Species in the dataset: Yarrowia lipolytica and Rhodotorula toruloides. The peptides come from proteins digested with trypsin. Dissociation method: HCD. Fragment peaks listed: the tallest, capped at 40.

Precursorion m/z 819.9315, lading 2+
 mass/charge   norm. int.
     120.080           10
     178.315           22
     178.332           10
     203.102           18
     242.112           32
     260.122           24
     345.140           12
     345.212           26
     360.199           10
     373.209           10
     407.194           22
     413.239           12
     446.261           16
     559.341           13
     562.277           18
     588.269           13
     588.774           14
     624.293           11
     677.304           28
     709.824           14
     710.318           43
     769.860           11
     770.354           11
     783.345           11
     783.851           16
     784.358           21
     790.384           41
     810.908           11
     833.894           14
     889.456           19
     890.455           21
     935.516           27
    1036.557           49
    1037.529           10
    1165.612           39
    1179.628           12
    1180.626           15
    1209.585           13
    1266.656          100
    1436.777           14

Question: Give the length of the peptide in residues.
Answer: 15 residues.

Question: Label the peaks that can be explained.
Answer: y4+ = 446.261; y5+ = 559.341; y8+ = 935.516; y9+ = 1036.557; y10+ = 1165.612; y11+ = 1266.656; y13+ = 1436.777; b2+ = 203.102; b3+ = 260.122; b4+ = 373.209; b3-H2O+ = 242.112; a4+ = 345.212; internal IGEL = 413.239; imm. F = 120.080

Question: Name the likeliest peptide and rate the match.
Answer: TTGITETTFQIGELK (almost certain)
Probable second peptide in the scan: LTGHQTHGDLDAGDFVLDAMGQR/3 at m/z 818.72, with y3+ = 360.199; y5+ = 562.277; y6+ = 677.304; y7+ = 790.384; y8+ = 889.456